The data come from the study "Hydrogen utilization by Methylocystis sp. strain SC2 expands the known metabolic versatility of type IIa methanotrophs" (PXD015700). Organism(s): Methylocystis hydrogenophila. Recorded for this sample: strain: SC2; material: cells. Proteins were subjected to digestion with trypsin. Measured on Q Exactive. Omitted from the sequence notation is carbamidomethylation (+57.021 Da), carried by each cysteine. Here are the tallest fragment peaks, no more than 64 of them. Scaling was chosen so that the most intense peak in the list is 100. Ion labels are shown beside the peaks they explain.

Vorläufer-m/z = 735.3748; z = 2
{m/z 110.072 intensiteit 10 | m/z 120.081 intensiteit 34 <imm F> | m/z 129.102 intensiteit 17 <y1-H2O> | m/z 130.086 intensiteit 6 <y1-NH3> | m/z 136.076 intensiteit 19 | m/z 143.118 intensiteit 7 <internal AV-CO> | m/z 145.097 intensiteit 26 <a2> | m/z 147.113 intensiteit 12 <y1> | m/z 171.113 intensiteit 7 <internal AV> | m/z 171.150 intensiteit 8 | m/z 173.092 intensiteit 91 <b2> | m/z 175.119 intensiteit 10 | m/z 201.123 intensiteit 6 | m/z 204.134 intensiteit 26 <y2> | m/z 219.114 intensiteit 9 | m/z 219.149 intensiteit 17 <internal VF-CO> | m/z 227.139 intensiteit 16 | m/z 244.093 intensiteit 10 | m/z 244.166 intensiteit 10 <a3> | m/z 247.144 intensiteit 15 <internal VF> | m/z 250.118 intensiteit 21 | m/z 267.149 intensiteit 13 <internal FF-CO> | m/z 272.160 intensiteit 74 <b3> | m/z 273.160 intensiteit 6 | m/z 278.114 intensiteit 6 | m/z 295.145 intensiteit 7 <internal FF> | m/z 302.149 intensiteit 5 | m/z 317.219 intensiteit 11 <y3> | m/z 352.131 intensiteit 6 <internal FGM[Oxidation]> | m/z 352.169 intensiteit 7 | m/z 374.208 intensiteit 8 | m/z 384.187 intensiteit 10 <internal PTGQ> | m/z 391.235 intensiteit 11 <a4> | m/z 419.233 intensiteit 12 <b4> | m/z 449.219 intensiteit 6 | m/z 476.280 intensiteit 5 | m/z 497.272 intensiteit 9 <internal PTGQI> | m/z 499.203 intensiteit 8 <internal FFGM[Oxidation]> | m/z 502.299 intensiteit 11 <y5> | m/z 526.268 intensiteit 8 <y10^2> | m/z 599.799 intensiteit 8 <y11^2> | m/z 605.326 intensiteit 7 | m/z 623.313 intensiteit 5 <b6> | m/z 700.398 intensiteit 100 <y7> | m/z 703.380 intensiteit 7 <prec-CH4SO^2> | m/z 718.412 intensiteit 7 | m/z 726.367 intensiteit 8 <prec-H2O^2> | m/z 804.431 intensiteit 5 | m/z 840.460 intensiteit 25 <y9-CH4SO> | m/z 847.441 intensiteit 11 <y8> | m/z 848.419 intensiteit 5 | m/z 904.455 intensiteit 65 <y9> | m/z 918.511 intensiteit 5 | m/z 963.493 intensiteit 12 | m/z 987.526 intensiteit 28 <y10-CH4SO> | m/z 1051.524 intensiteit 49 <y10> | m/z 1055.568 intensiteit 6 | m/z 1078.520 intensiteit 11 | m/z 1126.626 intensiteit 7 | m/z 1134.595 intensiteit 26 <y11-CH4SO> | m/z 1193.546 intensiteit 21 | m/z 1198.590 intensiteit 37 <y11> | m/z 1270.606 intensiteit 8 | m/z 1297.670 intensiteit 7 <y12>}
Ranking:
#1 TAVFFGM[Oxidation]PTGQIGK	confident
Molecular formula: C67H104N16O19S | Monoisotopic mass: 1468.7384 Da | Mass error: -2.3 ppm | Share of listed intensity explained: 77% | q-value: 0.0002 | From protein: Heme-binding protein (EHO51_14035, A0A3G8M790) | Protein positions: 60-73